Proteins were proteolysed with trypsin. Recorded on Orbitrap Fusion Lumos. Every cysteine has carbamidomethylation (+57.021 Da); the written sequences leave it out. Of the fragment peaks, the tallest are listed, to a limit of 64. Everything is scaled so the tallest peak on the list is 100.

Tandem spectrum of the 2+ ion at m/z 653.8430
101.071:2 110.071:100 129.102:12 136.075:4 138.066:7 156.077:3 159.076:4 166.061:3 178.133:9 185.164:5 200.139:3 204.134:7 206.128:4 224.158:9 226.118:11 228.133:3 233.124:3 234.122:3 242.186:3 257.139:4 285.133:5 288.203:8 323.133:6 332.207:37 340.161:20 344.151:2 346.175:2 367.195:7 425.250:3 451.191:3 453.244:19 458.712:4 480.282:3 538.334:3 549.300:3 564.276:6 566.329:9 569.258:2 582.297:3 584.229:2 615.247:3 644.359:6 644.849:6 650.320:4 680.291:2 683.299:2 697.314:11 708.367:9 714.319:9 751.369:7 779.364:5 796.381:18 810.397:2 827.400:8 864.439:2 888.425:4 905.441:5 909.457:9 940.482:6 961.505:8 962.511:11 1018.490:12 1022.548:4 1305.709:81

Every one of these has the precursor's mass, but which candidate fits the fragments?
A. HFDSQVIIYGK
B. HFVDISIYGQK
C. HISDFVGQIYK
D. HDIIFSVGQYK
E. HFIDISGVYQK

Pick A, HFDSQVIIYGK. Totals of matched b and y ions: 9 for A, 2 for B, 0 for C, 0 for D and 3 for E.

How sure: near certain, 99%
Peak assignments: Imm-Q (101.071), Imm-H (110.071), y1-H2O (129.102), Imm-Y (136.075), y2 (204.134), a2 (257.139), b2 (285.133), y3 (367.195), y4 (480.282), b5 (615.247), b6 (714.319), b7 (827.400), b8 (940.482), y9 (1022.548)